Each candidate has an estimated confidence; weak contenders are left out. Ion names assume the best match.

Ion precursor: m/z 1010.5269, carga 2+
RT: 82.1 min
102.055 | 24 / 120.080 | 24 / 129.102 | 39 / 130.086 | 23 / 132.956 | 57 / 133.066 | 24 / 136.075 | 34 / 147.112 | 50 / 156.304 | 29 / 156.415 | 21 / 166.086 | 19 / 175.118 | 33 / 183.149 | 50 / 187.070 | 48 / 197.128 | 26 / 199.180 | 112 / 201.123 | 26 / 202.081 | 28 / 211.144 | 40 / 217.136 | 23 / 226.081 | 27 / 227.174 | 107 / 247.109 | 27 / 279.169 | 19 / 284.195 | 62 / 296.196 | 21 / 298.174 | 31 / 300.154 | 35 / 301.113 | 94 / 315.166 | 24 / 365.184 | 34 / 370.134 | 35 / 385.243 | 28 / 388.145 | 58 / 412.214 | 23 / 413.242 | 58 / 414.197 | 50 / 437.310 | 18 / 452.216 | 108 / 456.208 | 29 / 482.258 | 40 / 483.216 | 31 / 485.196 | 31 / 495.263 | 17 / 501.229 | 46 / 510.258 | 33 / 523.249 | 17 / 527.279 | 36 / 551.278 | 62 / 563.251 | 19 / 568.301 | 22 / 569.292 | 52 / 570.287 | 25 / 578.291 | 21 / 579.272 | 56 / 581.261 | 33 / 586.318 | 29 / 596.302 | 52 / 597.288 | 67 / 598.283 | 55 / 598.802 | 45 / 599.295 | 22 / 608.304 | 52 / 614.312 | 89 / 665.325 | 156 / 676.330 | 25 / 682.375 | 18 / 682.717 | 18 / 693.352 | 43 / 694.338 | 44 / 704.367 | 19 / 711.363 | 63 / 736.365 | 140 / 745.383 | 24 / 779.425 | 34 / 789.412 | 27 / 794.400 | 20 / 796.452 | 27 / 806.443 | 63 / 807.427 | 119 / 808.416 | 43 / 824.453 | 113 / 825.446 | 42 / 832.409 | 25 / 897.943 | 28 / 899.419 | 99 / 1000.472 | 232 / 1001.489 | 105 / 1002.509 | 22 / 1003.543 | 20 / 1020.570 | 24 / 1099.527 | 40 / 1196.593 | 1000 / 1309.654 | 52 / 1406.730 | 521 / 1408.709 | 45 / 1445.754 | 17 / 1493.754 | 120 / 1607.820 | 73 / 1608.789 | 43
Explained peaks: [(102.055, "E immonium"), (129.102, "y1-H2O"), (130.086, "y1-NH3"), (136.075, "Y immonium"), (147.112, "y1"), (183.149, "internal PI-CO"), (187.070, "internal GE"), (197.128, "internal PV"), (199.180, "a2"), (201.123, "internal VT"), (202.081, "internal NS"), (211.144, "internal PI"), (227.174, "b2"), (284.195, "b3"), (298.174, "internal SPI"), (300.154, "internal LGE"), (301.113, "internal GEN"), (365.184, "y3"), (385.243, "a4"), (388.145, "internal GENS"), (412.214, "internal NSPI"), (413.242, "b4"), (414.197, "internal LGEN"), (452.216, "y4"), (510.258, "b5-NH3"), (527.279, "b5"), (551.278, "y5"), (586.318, "a6"), (596.302, "b6-H2O"), (597.288, "b6-NH3"), (598.802, "y12 2+"), (608.304, "y6"), (614.312, "b6"), (665.325, "y7"), (693.352, "b7-H2O"), (694.338, "b7-NH3"), (711.363, "b7"), (736.365, "y8"), (796.452, "a8"), (806.443, "b8-H2O"), (807.427, "b8-NH3"), (824.453, "b8"), (899.419, "y9"), (1000.472, "y10"), (1003.543, "b10-NH3"), (1020.570, "b10"), (1099.527, "y11"), (1196.593, "y12"), (1406.730, "y14"), (1493.754, "y15"), (1607.820, "y16")]
Likeliest peptide: LLGENSPIPVTYAGGVSSMK, 99%
PTMs: none | Molecular formula: C89H146N22O29S | Calculated mass: 2019.0347 Da | Mass error: +2.3 ppm | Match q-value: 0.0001 | Precursor neutral mass: 2019.039 Da | Order taken from the database: S18-M19

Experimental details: The sample analysed here came from Marchantia polymorpha. Conditions of this sample: run type: fraction series; material: thallus with rhizoids; pooled conditions: Tak-1, Tak-2, Mpfer-1, Mpmri-1; extract: strong cation exchange fractionation; fraction: SCX fraction 6. Digestion protease: trypsin. MS2 spectra: HCD, acquired on Q Exactive Plus.